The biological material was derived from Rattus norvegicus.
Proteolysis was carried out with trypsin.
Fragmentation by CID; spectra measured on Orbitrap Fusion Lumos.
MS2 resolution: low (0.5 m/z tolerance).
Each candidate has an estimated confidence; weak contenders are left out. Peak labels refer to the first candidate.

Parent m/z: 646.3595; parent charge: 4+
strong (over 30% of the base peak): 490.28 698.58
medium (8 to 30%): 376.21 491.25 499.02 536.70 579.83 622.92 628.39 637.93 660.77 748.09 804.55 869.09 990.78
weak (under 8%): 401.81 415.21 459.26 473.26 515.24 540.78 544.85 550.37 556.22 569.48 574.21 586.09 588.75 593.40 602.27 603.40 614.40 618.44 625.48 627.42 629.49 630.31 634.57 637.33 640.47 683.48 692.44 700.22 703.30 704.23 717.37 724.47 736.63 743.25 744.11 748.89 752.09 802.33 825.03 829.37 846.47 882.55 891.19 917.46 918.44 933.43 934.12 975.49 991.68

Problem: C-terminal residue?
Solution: The residue is lysine (K).

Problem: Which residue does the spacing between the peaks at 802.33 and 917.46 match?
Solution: Subtraction gives 115.13, which matches the residue mass of aspartate (D) (115.03).

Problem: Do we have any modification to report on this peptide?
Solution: Yes, this peptide carries a TMT 6/10/11-plex tag on the N-terminus, a TMT 6/10/11-plex tag on K10 and a TMT 6/10/11-plex tag on K17.

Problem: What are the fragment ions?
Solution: y1 376.21, y2 490.28, y3 603.40, y4 717.37, y5 846.47, y6 975.49, b4 574.21, b5 703.30, b6 802.33, b7 917.46, b10^2+ 748.09, b11^2+ 804.55, b12^2+ 869.09, b13^2+ 933.43, b14^2+ 990.78, y2-NH3 473.26, y5-NH3 829.37, y2 isotope 491.25, b5 isotope 704.23, b7 isotope 918.44

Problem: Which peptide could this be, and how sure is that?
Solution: (+229.16)-TATAEVDYGK(+229.16)LEENLNK(+229.16) (prob. 0.99)

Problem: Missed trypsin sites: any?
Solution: Missed sites: 1, after K10.

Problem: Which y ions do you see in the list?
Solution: y1, y2, y3, y4, y5 and y6.

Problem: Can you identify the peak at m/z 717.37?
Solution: m/z 717.37: y4, the last 4 residues (NLNK), charge 1+.